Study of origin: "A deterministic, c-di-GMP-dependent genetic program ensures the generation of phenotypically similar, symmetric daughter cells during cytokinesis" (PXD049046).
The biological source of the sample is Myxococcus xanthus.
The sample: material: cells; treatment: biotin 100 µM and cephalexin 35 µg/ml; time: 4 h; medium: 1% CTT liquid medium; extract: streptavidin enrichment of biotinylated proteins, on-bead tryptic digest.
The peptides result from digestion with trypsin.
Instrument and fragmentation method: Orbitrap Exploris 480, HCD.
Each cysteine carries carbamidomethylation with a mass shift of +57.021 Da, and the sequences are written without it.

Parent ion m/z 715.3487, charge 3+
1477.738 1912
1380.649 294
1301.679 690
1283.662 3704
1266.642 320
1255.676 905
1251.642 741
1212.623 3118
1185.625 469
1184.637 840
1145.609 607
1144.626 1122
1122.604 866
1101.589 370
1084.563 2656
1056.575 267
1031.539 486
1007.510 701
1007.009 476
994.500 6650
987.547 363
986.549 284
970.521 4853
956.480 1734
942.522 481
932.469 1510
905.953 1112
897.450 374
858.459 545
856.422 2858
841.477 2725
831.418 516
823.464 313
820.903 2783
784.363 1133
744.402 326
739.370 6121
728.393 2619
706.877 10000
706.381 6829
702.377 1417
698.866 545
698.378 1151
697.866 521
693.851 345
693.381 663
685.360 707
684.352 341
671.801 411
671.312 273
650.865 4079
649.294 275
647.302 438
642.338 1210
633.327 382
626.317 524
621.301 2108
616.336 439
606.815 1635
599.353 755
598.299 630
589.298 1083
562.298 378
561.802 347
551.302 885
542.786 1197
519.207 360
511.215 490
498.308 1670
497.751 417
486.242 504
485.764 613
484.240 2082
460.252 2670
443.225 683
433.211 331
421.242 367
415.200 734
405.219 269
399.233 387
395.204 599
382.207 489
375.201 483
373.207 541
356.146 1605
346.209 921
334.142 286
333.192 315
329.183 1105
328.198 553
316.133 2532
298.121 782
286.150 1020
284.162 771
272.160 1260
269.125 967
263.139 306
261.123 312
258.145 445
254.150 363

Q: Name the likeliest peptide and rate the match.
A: MTTVAYPEEKPIYPEGYR - 99%

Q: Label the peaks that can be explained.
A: 994.500 y8, 739.370 y12^2+, 856.422 y14^2+, 820.903 y13^2+, 316.133 b3-H2O, 621.301 y5, 484.240 internal PEEK, 1477.738 y12, 956.480 y16^2+, 356.146 internal PEE, 272.160 internal TVA, 784.363 y6, 905.953 y15^2+, 1122.604 y9, 1251.642 y10, 415.200 b4-H2O, 1007.510 y17^2+ isotope, 395.204 y3, 373.207 internal TTVA, 626.317 y10^2+, 486.242 b5-H2O, 1007.009 y17^2+, 497.751 y8^2+, 897.450 y7, 254.150 internal TVA-H2O, 519.207 internal YPEE, 561.802 y9^2+, 433.211 b4, 334.142 b3, 649.294 b6-H2O, 405.219 a4

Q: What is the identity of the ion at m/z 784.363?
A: The signal at m/z 784.363 corresponds to y6, namely the last 6 residues (YPEGYR), charge 1+.

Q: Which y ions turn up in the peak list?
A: y3, y5, y6, y7, y8, y9, y10, y12, y13, y14, y15, y16 and y17.